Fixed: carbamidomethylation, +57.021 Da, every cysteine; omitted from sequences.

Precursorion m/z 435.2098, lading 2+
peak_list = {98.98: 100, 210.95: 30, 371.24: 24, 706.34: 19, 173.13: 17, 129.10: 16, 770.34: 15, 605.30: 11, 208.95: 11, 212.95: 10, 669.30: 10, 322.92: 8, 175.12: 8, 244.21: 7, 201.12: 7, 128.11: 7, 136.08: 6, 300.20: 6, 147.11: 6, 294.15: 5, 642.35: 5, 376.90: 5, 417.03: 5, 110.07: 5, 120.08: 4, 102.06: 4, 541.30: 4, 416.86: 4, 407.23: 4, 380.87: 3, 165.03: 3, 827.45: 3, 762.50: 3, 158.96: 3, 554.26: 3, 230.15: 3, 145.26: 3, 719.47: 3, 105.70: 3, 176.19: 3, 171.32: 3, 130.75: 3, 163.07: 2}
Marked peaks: 129.10: y1-H2O+, 147.11: y1+, 173.13: a2+, 201.12: b2+, 230.15: y2-CH4SO+, 294.15: y2+, 407.23: y3+, 554.26: y4+, 605.30: y5-CH4SO+, 669.30: y5+, 706.34: y6-CH4SO+, 770.34: y6+
Best match: VTDM[+15.9949]IM[+15.9949]K
Chance of being right: 99%
Modifications: oxidation on M4 and oxidation on M6 | Chemical formula: C35H64N8O13S2 | Error: +1.9 ppm | Matched intensity: 28% | Protein match: Putative transcription enhancer protein (EHI_140650, C4M3N7) | Protein's organism: Entamoeba histolytica

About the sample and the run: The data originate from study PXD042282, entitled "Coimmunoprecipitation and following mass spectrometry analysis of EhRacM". The sample derives from Entamoeba histolytica HM-1:IMSS. Sample conditions: strain: HM-1:IMSS; material: trophozoites; genotype: HA-EhRacM overexpression; treatment: DSP crosslinking; medium: BIS medium; extract: anti-HA co-immunoprecipitation eluate. Proteolysis was carried out with trypsin. Analysis was carried out on Orbitrap Fusion Lumos.